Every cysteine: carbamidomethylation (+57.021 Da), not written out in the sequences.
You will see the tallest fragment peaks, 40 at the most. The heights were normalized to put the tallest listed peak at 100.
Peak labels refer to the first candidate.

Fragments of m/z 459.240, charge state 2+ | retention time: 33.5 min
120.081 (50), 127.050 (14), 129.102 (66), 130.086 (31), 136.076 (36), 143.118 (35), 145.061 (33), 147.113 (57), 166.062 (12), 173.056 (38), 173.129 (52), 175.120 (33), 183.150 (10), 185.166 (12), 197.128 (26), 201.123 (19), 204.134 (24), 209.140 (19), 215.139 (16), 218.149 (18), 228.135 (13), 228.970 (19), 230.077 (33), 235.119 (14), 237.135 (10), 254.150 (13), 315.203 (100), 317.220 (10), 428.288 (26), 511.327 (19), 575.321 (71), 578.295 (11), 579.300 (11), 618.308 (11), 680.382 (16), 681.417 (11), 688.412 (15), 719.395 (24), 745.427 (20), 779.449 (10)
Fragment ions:
y1	147.11
y2	218.15
y3	315.20
y4	428.29
y5	575.32
y6	688.41
y7	745.43
b2	173.06
b3	230.08
y1-H2O	129.10
y1-NH3	130.09
y2-NH3	201.12
y5-CH4SO	511.33
a2	145.06
internal GGI	228.14
Candidate: DGGIM[+15.9949]LPAK
Confidence in the match: confident, 99%
Lower-ranked matches: none
Molecular formula: C39H68N10O13S | Calculated monoisotopic mass: 916.4688 Da | Cleavages seen: 7 of 8 | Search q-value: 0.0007 | Residues whose order the peaks leave open: D1-G2

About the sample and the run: Recorded for this sample: organism: Metallosphaera javensis and Candidatus Micrarchaeota ARM-1; material: whole cells; treatment: co-culture with symbiont ARM-1. Digestion of the proteins employed trypsin. Instrument used: Orbitrap Exploris 480. Fragmentation used: HCD.